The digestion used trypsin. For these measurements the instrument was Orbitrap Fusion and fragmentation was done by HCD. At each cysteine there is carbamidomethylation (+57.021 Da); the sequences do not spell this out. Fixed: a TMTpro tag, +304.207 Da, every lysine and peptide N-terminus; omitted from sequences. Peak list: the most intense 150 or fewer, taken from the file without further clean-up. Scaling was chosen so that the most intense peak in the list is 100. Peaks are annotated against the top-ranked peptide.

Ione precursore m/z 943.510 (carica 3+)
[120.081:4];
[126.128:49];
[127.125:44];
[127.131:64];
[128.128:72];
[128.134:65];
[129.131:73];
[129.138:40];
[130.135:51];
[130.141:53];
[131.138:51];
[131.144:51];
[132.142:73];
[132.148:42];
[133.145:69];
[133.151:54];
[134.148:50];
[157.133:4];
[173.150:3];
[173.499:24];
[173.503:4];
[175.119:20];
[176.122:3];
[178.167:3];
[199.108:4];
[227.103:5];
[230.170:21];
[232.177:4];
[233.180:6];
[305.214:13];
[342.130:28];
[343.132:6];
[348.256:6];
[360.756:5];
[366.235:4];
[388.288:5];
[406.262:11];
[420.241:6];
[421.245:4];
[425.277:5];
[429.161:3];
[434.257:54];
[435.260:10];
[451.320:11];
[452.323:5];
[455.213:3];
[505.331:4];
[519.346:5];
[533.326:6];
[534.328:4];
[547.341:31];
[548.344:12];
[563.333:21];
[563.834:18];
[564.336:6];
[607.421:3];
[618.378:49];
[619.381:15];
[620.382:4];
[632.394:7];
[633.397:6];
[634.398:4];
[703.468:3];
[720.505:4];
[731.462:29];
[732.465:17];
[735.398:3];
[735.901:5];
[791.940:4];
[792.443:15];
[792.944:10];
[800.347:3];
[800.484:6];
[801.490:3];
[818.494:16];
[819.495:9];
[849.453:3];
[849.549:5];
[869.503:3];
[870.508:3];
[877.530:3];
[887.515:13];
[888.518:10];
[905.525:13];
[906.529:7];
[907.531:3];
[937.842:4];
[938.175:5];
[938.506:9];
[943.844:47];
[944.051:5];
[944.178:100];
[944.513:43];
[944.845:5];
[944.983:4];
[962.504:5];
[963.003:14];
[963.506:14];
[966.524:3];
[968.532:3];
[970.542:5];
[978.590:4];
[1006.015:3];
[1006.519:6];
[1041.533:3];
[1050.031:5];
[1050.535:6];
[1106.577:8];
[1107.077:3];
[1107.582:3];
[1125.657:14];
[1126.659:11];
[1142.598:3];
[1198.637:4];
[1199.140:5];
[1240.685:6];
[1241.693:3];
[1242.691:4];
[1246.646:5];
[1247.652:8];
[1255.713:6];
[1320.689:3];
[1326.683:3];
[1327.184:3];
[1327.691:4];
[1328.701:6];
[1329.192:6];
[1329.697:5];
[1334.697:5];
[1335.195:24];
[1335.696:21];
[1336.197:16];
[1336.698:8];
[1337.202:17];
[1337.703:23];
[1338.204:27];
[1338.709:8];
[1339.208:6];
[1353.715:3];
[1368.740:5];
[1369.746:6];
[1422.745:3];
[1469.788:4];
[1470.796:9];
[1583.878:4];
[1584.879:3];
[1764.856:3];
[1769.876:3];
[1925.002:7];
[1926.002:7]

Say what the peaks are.
* 129.131 = reporter ion
* 132.142 = reporter ion
* 128.128 = reporter ion
* 133.145 = reporter ion
* 128.134 = reporter ion
* 127.131 = reporter ion
* 133.151 = reporter ion
* 434.257 = b1+
* 130.141 = reporter ion
* 130.135 = reporter ion
* 131.144 = reporter ion
* 131.138 = reporter ion
* 134.148 = reporter ion
* 126.128 = reporter ion
* 618.378 = b3+
* 127.125 = reporter ion
* 132.148 = reporter ion
* 129.138 = reporter ion
* 547.341 = b2+
* 731.462 = b4+
* 342.130 = int(PED)
* 563.333 = y6++
* 175.119 = y1+
* 563.834 = y6++ isotope
* 732.465 = b4+ isotope
* 818.494 = b5+
* 619.381 = b3+ isotope
* 1125.657 = y6+
* 305.214 = cleaved tag
* 905.525 = b6+
* 887.515 = b6-H2O+
* 548.344 = b2+ isotope
* 1126.659 = y6+ isotope
* 406.262 = a1+
* 435.260 = b1+ isotope
* 888.518 = b6-H2O+ isotope
* 819.495 = b5+ isotope
* 938.506 = p-NH3+++ 2nd isotope
* 1247.652 = b9+ isotope
* 906.529 = b6+ isotope
* 1240.685 = y7+
* 1369.746 = y8+ isotope
* 343.132 = int(PED) isotope
* 800.484 = b5-H2O+
* 1006.519 = y14++ isotope
* 564.336 = y6++ 2nd isotope
* 1246.646 = b9+
* 962.504 = y13++
* 425.277 = y4++
* 938.175 = p-NH3+++ isotope
* 360.756 = y3++
* 519.346 = a2+
* 849.549 = y4+
* 1368.740 = y8+
* 735.901 = y9++ isotope
* 227.103 = int(PE)
* 937.842 = p-NH3+++
* 791.940 = y10++
* 120.081 = immonium F
* 1242.691 = y7+ 2nd isotope
* 720.505 = y3+
* 978.590 = y5+
* 1469.788 = y9+
* 199.108 = int(PE-CO)
* 620.382 = b3+ 2nd isotope
* 703.468 = a4+
* 176.122 = y1+ isotope
* 607.421 = y2+
* 1006.015 = y14++
* 907.531 = b6+ 2nd isotope
* 1241.693 = y7+ isotope
* 849.453 = y11++
* 429.161 = int(SPED)
* 735.398 = y9++
* 455.213 = int(PEDL)
* 877.530 = a6+
* 801.490 = b5-H2O+ isotope

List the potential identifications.
ELALSSPEDLTQDFEELKR
Confidence: very strong, 99%

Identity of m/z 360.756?
m/z 360.756 corresponds to y3++, i.e. the last 3 residues (LKR), charge 2+.